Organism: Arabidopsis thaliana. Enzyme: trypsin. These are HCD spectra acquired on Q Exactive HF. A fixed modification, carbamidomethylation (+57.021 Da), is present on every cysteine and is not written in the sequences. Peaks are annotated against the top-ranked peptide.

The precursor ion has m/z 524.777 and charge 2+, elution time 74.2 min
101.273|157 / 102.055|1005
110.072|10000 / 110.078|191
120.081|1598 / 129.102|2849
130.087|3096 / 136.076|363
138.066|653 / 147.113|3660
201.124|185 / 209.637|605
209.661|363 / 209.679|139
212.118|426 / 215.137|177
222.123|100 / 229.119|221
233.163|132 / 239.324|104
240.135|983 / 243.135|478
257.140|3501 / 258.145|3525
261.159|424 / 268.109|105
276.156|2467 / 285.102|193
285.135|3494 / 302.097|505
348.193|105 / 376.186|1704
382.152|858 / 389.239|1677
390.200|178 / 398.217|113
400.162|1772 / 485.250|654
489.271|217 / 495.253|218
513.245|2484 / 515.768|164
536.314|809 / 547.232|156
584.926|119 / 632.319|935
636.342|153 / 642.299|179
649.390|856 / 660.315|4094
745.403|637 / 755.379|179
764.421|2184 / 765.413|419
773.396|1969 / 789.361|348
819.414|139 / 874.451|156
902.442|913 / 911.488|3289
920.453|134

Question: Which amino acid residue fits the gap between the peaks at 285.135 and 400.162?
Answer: Delta = 115.027; match: aspartate (D) (residue mass 115.027).

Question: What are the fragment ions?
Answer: {"102.055": "imm(E)", "110.072": "imm(H)", "120.081": "imm(F)", "129.102": "y(1)-H2O", "130.087": "y(1)-NH3", "147.113": "y(1)", "201.124": "internal DI-CO", "215.137": "internal LE-CO", "229.119": "internal DI", "233.163": "internal IF-CO", "243.135": "internal LE", "257.140": "a(2)", "258.145": "y(2)-H2O", "261.159": "internal IF", "276.156": "y(2)", "285.135": "b(2)", "376.186": "internal FDI", "382.152": "b(3)-H2O", "389.239": "y(3)", "390.200": "internal FLE", "400.162": "b(3)", "485.250": "a(4)", "489.271": "internal DIFL", "513.245": "b(4)", "515.768": "p-H2O^2+", "536.314": "y(4)", "632.319": "a(5)", "642.299": "b(5)-H2O", "649.390": "y(5)", "660.315": "b(5)", "745.403": "a(6)", "764.421": "y(6)", "773.396": "b(6)", "874.451": "a(7)", "902.442": "b(7)", "911.488": "y(7)"}

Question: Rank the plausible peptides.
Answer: HFDIFLEK
Conf.: very strong